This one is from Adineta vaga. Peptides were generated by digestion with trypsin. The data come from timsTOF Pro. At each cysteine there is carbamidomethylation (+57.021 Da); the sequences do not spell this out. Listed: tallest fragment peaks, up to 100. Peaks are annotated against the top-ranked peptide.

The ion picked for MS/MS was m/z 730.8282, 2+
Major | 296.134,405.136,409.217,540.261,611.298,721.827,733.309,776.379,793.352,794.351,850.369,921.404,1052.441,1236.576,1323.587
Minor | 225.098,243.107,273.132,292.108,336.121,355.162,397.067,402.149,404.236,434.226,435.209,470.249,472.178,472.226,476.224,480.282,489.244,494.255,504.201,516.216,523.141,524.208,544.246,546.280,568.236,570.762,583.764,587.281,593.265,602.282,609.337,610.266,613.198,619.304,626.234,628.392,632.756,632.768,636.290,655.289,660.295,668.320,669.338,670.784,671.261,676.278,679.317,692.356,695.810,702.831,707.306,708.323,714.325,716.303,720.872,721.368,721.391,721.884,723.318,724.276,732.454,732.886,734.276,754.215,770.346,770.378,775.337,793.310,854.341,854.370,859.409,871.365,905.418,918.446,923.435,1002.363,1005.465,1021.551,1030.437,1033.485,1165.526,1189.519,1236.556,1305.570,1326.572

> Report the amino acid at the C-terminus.
That is arginine (R).

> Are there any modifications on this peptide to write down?
None.

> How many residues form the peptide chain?
14 residues in total.

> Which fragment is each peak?
* 793.352 = y7
* 850.369 = y8
* 921.404 = y9
* 1052.441 = y10
* 1165.526 = y11
* 1236.556 = y12
* 1323.587 = y13
* 225.098 = b2
* 296.134 = b3
* 409.217 = b4
* 540.261 = b5
* 611.298 = b6
* 668.320 = b7
* 435.209 = b9^2
* 775.337 = y7-H2O
* 610.266 = y12-NH3^2
* 1305.570 = y13-H2O
* 721.827 = parent-H2O^2

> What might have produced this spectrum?
HSALMAGSNSTNDR
How sure: 0.99
Runners-up: none in contention

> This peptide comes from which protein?
Filament protein (B2ZF81), residues 215 to 228.